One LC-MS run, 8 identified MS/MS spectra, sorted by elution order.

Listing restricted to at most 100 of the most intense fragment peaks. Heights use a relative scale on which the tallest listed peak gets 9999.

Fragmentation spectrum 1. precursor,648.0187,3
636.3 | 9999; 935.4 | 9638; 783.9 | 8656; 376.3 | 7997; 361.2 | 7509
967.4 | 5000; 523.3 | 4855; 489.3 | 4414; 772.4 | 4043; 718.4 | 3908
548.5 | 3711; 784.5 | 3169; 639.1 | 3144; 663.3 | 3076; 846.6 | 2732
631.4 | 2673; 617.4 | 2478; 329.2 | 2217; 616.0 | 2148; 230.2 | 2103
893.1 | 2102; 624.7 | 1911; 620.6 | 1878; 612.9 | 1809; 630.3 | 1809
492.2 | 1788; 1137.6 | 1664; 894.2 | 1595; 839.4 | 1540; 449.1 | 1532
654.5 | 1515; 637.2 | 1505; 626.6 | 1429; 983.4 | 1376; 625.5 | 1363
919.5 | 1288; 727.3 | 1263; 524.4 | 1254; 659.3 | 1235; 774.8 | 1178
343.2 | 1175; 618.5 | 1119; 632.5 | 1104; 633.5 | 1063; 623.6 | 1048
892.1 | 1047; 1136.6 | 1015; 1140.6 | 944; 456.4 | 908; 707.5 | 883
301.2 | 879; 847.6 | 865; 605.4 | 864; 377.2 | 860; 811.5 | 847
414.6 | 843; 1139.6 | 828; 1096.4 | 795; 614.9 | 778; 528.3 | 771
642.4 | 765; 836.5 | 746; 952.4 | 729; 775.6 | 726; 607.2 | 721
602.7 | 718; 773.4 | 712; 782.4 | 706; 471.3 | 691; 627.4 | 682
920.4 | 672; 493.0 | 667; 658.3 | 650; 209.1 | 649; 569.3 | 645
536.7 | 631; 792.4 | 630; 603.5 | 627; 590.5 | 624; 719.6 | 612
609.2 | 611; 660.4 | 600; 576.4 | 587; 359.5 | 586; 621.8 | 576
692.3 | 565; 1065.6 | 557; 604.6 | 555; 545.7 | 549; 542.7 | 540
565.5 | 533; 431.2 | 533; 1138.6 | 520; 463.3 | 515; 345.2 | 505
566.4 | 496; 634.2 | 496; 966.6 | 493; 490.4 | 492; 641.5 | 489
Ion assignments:
- b12++, 783.9
- y1, 376.3
- y2, 489.3
- y4, 718.4
- b8++, 548.5
- b10++, 663.3
- y5, 846.6
- y3, 617.4
- b9++, 612.9
- b7++, 492.2
- b10-H2O++, 654.5
- b7, 983.4
- b11++, 727.3
- y5 13C, 847.6
- y1 13C, 377.2
- b8, 1096.4
- b6, 836.5
- b4, 576.4
- y2 13C, 490.4
Top hit: [TMT6plex]-SSTAMEM[Oxidation]LQTQLK[TMT6plex]
Posterior probability: 85%
Other candidates: [TMT6plex]-SSTAM[Oxidation]EMLQTQLK[TMT6plex] (prob. 5%)
The site of the modification is ambiguous.
Modified residues: a TMT 6/10/11-plex tag on the N-terminus, oxidation on M7 and a TMT 6/10/11-plex tag on K13
Elemental formula: C76[13C]8H146N18[15N]2O27S2
Theoretical neutral mass: 1941.0317 Da
Organism: Homo sapiens

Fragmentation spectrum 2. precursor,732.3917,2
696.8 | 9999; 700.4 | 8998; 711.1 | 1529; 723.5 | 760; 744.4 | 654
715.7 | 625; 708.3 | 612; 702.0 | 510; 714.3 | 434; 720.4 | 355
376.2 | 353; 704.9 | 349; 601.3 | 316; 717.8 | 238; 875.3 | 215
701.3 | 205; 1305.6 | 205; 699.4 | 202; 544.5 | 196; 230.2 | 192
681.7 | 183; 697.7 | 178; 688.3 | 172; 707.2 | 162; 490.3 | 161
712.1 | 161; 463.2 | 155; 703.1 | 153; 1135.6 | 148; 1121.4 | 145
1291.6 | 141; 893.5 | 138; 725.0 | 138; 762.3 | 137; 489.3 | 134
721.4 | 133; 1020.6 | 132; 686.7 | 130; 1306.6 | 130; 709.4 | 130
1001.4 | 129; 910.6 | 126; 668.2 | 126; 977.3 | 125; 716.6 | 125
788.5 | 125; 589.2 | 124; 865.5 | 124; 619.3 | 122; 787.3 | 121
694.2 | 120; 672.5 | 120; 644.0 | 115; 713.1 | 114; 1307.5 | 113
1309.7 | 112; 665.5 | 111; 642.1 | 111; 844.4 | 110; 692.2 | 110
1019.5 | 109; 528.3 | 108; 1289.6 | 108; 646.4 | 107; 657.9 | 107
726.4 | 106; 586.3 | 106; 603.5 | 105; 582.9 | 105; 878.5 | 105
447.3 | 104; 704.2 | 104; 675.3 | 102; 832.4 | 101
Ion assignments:
- precursor-H2O++, 723.5
- b4-H2O, 708.3
- y4-H2O, 720.4
- y1, 376.2
- y5, 875.3
- y4-H2O 13C, 721.4
- b4-H2O 13C, 709.4
Top hit: [TMT6plex]-LM[Oxidation]VHC[Carbamidomethyl]DSK[TMT6plex]
Posterior probability: 90%
Modified residues: a TMT 6/10/11-plex tag on the N-terminus, oxidation on M2, carbamidomethylation on C5 and a TMT 6/10/11-plex tag on K8
Elemental formula: C56[13C]8H108N14[15N]2O18S2
Theoretical neutral mass: 1462.7678 Da
Organism: Homo sapiens

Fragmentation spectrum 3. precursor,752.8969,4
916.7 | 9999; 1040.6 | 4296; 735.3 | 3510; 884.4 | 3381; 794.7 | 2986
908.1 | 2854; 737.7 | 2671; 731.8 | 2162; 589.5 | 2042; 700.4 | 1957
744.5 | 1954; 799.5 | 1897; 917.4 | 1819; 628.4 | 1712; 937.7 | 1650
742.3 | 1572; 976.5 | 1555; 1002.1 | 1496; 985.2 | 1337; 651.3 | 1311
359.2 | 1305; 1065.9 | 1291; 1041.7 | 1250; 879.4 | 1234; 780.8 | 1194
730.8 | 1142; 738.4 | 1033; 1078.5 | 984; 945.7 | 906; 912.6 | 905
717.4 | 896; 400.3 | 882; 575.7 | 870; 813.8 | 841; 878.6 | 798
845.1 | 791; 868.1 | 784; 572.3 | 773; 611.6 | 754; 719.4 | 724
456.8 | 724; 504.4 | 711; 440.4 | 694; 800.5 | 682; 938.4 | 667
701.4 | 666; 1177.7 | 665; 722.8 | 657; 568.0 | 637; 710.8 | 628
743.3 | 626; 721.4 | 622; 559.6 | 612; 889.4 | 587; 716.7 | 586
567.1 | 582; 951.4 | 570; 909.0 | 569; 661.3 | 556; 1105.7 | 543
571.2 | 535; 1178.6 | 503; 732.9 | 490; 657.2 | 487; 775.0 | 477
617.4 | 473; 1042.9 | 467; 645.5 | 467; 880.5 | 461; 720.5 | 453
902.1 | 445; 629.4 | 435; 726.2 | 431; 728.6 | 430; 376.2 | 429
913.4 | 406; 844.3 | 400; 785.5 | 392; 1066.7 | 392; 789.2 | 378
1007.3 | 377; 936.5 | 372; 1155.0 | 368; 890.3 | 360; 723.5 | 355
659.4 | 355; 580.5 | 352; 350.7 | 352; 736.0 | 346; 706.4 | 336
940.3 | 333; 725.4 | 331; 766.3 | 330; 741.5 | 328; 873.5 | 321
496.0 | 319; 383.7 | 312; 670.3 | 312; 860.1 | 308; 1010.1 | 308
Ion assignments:
- y16++, 916.7
- b8, 1040.6
- b22+++, 884.4
- b19+++, 794.7
- b23+++ or y16-NH3++, 908.1
- y19+++, 737.7
- b9++, 589.5
- b5, 700.4
- b6, 799.5
- y6, 628.4
- b15++, 937.7
- y7, 742.3
- y17++, 985.2
- y3, 359.2
- b17++, 1065.9
- b8 13C, 1041.7
- y8, 879.4
- b12++, 780.8
- b24+++, 945.7
- b7, 912.6
- b6++, 400.3
- b4, 572.3
- b6 13C, 800.5
- b5 13C, 701.4
- b9, 1177.7
- y7 13C, 743.3
- y12++, 661.3
- b9 13C, 1178.6
- y8 13C, 880.5
- y6 13C, 629.4
- b7 13C, 913.4
Top hit: [TMT6plex]-LSAAQVLQHPWVQGEQQHNGPDALR
Posterior probability: 99%
Modified residues: a TMT 6/10/11-plex tag on the N-terminus
Elemental formula: C129[13C]4H207N40[15N]O39
Theoretical neutral mass: 3007.5579 Da
Organism: Homo sapiens

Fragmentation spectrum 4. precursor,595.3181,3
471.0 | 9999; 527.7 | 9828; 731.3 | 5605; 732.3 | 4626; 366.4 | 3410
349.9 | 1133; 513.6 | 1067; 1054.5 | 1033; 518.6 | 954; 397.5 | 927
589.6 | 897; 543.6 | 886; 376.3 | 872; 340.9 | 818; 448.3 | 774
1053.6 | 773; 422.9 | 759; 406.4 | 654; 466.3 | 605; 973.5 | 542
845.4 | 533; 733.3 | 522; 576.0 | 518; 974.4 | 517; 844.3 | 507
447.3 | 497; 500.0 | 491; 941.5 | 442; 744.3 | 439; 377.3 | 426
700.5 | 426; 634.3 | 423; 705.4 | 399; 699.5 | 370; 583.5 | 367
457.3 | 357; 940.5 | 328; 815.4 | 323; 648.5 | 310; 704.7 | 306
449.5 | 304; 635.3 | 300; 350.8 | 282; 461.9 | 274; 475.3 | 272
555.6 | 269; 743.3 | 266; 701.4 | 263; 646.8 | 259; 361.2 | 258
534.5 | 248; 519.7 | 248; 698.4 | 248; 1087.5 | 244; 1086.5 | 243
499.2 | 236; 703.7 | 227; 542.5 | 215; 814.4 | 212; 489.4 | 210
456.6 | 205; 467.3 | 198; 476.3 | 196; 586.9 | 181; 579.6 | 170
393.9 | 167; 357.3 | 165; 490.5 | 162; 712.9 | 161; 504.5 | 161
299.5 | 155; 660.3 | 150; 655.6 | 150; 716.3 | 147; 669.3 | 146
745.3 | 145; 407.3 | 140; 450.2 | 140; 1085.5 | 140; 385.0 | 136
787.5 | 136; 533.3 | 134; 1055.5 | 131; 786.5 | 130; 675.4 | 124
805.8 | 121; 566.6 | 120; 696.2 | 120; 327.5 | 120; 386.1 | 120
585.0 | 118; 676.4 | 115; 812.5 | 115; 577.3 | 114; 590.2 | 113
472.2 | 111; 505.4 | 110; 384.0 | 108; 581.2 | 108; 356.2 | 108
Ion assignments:
- b6++, 471.0
- b7++, 527.7
- y6, 731.3
- y6++, 366.4
- b4++, 349.9
- b7-H2O++, 518.6
- b5-H2O++, 397.5
- precursor-H2O+++, 589.6
- y9++, 543.6
- b4-H2O++, 340.9
- b7, 1053.6
- y7++, 422.9
- b2, 466.3
- y8, 973.5
- b8++, 576.0
- y7, 844.3
- y5, 634.3
- b6, 940.5
- y3, 361.2
- b4, 698.4
- y9, 1086.5
- b2 13C, 467.3
Top hit: [TMT6plex]-VHMTLELPWSADR
Posterior probability: 99%
Modified residues: a TMT 6/10/11-plex tag on the N-terminus
Elemental formula: C77[13C]4H127N20[15N]O22S
Theoretical neutral mass: 1782.9290 Da

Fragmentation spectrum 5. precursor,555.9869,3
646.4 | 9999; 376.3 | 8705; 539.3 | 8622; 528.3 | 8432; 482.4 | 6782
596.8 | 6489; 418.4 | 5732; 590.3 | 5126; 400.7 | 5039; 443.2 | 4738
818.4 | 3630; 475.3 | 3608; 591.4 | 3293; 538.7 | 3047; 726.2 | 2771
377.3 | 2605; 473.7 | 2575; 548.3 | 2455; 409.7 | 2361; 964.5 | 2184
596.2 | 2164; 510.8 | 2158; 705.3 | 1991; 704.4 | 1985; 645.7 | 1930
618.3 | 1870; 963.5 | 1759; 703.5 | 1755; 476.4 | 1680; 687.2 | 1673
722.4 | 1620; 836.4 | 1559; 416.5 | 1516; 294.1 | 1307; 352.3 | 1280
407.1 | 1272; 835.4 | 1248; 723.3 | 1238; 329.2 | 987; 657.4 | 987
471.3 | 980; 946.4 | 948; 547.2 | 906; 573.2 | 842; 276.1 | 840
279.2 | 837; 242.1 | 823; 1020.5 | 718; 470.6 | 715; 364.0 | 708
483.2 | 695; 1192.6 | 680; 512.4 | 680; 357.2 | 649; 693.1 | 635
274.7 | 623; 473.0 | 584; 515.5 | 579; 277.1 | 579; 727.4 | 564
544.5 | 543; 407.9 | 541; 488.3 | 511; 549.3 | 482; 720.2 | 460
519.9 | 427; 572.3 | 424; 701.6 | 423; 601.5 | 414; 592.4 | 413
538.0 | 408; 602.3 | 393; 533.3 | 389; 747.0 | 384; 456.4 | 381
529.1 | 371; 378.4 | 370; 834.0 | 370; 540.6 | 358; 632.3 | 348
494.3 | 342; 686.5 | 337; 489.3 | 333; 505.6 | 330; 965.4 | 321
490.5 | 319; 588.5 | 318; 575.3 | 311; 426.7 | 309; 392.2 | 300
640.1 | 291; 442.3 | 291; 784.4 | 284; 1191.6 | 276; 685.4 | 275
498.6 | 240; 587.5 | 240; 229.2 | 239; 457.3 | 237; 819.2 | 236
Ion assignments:
- y1, 376.3
- b6++, 482.4
- b5++, 418.4
- y3, 590.3
- y2, 475.3
- b7++, 538.7
- y1 13C, 377.3
- b8++, 596.2
- b4-H2O, 704.4
- b9++, 645.7
- b6, 963.5
- y4, 703.5
- b4, 722.4
- y5++, 416.5
- y4++, 352.3
- b5, 835.4
- a3, 547.2
- b3, 575.3
- b8, 1191.6
- y4-H2O, 685.4
Top hit: [TMT6plex]-TDEFLQLDVK[TMT6plex]
Posterior probability: 99%
Modified residues: a TMT 6/10/11-plex tag on the N-terminus and a TMT 6/10/11-plex tag on K10
Elemental formula: C70[13C]8H126N14[15N]2O23
Theoretical neutral mass: 1664.9391 Da
Organism: Homo sapiens

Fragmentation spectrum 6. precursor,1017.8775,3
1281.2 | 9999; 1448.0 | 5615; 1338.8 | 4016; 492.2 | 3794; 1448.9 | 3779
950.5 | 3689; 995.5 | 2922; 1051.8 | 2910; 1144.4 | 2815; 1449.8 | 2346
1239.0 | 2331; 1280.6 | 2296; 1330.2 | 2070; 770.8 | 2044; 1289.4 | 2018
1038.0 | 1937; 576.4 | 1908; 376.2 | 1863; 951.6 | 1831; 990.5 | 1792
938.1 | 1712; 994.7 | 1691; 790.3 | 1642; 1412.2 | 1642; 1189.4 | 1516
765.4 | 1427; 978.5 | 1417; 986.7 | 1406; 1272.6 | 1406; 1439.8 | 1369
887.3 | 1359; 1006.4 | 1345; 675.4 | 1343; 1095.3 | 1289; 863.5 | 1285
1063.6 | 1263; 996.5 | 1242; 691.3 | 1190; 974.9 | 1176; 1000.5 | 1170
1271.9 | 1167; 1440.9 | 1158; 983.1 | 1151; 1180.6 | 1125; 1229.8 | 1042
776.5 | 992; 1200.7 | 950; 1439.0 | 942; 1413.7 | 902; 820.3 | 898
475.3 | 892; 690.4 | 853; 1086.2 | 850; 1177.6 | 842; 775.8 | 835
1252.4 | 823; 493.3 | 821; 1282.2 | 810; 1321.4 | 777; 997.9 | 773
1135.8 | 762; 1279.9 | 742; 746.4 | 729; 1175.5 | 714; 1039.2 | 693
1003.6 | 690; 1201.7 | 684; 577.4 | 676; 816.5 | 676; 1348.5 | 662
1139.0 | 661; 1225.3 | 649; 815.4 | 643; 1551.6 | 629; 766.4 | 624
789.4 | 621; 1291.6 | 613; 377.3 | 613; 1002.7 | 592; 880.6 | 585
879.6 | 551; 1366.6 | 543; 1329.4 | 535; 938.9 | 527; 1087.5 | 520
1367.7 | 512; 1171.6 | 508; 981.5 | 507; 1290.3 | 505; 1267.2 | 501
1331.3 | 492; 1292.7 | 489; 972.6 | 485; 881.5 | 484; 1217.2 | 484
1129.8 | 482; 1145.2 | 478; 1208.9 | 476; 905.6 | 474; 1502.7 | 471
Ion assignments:
- y22++, 1281.2
- b2, 492.2
- y7, 950.5
- b16++, 995.5
- b17++, 1051.8
- y19++, 1144.4
- b21++, 1239.0
- b22++, 1289.4
- y3, 576.4
- y1, 376.2
- y7 13C, 951.6
- b15++, 938.1
- b20++, 1189.4
- b5, 765.4
- y15++, 887.3
- y4, 675.4
- b18++, 1095.3
- y6, 863.5
- y8, 1063.6
- b21-H2O++, 1229.8
- y5, 776.5
- y2, 475.3
- b18-H2O++, 1086.2
- y9, 1177.6
- b12++, 775.8
- y21++, 1252.4
- b2 13C, 493.3
- y3 13C, 577.4
- b5 13C, 766.4
- y10, 1291.6
- b6, 879.6
- b10, 1366.6
- b10 13C, 1367.7
- y10 13C, 1292.7
- y20++, 1208.9
Top hit: [TMT6plex]-FDGSENRPFSPSPLNNISSTVTVK[TMT6plex]
Posterior probability: 99%
Modified residues: a TMT 6/10/11-plex tag on the N-terminus and a TMT 6/10/11-plex tag on K24
Elemental formula: C129[13C]8H217N33[15N]2O43
Theoretical neutral mass: 3050.6079 Da
Organism: Homo sapiens

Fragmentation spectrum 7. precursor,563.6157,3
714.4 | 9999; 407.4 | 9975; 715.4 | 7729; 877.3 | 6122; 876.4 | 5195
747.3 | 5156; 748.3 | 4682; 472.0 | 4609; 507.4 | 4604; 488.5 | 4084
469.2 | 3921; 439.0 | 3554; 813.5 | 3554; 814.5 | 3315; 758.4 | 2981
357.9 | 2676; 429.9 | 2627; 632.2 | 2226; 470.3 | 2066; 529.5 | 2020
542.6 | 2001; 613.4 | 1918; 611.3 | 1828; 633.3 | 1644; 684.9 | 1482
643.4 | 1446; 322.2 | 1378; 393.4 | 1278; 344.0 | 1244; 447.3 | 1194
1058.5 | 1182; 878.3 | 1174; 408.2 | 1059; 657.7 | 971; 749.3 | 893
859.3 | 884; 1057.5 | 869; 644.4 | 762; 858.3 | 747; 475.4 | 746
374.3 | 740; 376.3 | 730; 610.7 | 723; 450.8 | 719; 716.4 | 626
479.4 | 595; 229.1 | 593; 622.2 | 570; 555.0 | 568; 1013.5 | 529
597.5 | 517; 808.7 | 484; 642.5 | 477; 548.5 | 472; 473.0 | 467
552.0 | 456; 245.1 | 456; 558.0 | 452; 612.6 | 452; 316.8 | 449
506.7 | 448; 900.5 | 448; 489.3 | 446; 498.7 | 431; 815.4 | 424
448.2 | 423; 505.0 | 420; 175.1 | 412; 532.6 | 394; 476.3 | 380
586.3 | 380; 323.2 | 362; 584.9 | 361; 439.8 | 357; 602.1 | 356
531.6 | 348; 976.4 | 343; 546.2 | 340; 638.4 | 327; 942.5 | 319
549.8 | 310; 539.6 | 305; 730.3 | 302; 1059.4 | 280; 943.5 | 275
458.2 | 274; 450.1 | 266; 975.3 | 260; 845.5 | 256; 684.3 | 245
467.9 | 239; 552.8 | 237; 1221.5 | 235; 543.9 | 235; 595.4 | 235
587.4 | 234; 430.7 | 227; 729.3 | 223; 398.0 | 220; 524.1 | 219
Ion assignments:
- b5, 714.4
- b6++, 407.4
- y6, 876.4
- y5, 747.3
- b7++, 472.0
- y7++, 488.5
- y3, 469.2
- y6++, 439.0
- b6, 813.5
- b5++, 357.9
- y4, 632.2
- b8++, 529.5
- b4, 643.4
- y2, 322.2
- y6-NH3, 859.3
- b8, 1057.5
- b4 13C, 644.4
- y6-H2O, 858.3
- y1, 175.1
- b3, 586.3
- b7, 942.5
- y5-NH3, 730.3
- y7, 975.3
- y5-H2O, 729.3
Top hit: [TMT6plex]-WLGGAVEDYFM[Oxidation]R
Posterior probability: 99%
Modified residues: a TMT 6/10/11-plex tag on the N-terminus and oxidation on M11
Elemental formula: C75[13C]4H114N17[15N]O21S
Theoretical neutral mass: 1687.8231 Da
Organism: Homo sapiens

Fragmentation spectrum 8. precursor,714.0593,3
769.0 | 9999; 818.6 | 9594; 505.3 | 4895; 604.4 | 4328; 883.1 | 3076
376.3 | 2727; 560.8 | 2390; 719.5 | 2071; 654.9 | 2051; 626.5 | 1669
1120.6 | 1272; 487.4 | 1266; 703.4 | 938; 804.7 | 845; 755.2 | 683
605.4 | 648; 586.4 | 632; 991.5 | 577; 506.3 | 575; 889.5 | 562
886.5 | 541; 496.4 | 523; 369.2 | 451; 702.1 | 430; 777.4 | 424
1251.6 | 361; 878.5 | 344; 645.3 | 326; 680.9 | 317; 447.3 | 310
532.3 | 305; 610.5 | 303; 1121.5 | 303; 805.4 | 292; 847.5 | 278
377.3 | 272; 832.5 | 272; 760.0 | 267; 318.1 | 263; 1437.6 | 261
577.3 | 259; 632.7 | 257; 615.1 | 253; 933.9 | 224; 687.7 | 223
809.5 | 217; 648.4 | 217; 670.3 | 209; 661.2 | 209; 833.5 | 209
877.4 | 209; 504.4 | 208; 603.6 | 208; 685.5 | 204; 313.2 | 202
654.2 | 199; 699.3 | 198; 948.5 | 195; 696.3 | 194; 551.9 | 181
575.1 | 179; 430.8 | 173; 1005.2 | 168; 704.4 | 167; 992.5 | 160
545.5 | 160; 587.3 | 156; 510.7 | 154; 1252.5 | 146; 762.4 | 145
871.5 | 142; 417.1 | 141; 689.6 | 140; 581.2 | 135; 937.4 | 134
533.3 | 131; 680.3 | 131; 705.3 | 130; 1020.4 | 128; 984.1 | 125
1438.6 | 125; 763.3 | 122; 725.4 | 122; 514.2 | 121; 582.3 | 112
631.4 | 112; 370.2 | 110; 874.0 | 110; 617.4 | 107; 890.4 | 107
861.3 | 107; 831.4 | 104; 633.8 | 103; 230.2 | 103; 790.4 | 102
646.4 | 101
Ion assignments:
- b12++, 769.0
- b13++, 818.6
- y2, 505.3
- y3, 604.4
- b14++, 883.1
- y1, 376.3
- b8++, 560.8
- b11++, 719.5
- b10++, 654.9
- b9++, 626.5
- b8, 1120.6
- b7-H2O++, 487.4
- y4, 703.4
- y3 13C, 605.4
- y3-H2O, 586.4
- b7, 991.5
- y2 13C, 506.3
- y6, 889.5
- b7++, 496.4
- b5, 777.4
- b9, 1251.6
- b6, 878.5
- b8 13C, 1121.5
- y1 13C, 377.3
- y5, 832.5
- b12-H2O++, 760.0
- b11, 1437.6
- b3, 577.3
- b13-H2O++, 809.5
- b4, 648.4
- y4-H2O, 685.5
- y4 13C, 704.4
- b7 13C, 992.5
- y3-H2O 13C, 587.3
- b9 13C, 1252.5
- b11 13C, 1438.6
- y6 13C, 890.4
Top hit: [TMT6plex]-TFVAETLEMGEVVEK[TMT6plex]
Posterior probability: 99%
Modified residues: a TMT 6/10/11-plex tag on the N-terminus and a TMT 6/10/11-plex tag on K15
Elemental formula: C90[13C]8H160N18[15N]2O30S
Theoretical neutral mass: 2139.1539 Da
Organism: Homo sapiens

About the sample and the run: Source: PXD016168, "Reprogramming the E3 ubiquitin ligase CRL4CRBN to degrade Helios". The sample comes from Homo sapiens. The peptides result from digestion with trypsin. Run on Orbitrap Fusion Lumos, fragmented with CID. MS2 resolution: low (0.5 m/z tolerance).